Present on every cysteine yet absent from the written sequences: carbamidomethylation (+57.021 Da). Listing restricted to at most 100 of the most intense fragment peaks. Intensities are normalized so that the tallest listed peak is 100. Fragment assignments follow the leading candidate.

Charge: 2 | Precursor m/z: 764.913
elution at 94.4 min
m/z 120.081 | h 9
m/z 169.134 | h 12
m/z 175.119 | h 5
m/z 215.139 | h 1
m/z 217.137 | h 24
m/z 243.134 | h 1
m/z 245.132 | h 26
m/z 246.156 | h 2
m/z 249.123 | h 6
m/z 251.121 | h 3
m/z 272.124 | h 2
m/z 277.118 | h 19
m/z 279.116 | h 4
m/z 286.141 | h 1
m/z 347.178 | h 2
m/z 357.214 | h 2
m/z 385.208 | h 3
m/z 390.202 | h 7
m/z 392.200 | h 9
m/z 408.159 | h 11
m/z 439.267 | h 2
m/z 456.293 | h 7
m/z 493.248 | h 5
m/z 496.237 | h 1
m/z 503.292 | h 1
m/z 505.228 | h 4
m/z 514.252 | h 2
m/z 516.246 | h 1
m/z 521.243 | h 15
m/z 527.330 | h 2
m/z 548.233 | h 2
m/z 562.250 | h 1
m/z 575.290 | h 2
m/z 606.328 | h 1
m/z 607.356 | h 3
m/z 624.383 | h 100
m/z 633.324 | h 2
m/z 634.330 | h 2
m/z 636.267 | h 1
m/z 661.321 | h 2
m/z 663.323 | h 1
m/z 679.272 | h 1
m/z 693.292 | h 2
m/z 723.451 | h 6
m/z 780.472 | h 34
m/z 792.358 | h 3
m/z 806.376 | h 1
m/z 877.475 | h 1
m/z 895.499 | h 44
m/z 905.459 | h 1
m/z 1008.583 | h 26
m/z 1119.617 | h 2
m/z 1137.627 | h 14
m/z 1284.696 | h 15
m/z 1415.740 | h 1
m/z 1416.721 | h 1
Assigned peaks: 120.081 -> imm(F) | 175.119 -> y1 | 215.139 -> int EI-28 | 217.137 -> a2 | 243.134 -> int EI | 245.132 -> b2 | 246.156 -> y2 | 249.123 -> int FE-28 | 251.121 -> int MF-28 | 272.124 -> int DGV | 277.118 -> int FE | 279.116 -> int MF | 286.141 -> int IDG | 385.208 -> int IDGV | 390.202 -> int FEI | 392.200 -> b3 | 408.159 -> int MFE | 439.267 -> y4-17 | 456.293 -> y4 | 493.248 -> a4 | 505.228 -> int FEID | 521.243 -> b4 | 527.330 -> y5 | 606.328 -> a5 | 607.356 -> y6-17 | 624.383 -> y6 | 634.330 -> b5 | 723.451 -> y7 | 780.472 -> y8 | 806.376 -> b7 | 895.499 -> y9 | 1008.583 -> y10 | 1119.617 -> y11-18 | 1137.627 -> y11 | 1284.696 -> y12 | 1415.740 -> y13
Top candidate: IMFEIDGVPAPIAR
Conf.: firm
Competing matches: nothing close
Modifications: none; Calculated monoisotopic mass: 1527.8119 Da; Bonds covered: 12 of 13; Protein: Large ribosomal subunit protein uL16 (rplP, A0A3G8M7B5); Position in protein: 102-115; Observed mass: 1527.811 Da; Order not fixed by the main ion series: P11-I12

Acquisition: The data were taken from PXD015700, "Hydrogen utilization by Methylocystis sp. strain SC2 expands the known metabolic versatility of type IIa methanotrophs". Sample species: Methylocystis hydrogenophila. Protein digestion was performed with trypsin. Acquisition instrument: Q Exactive.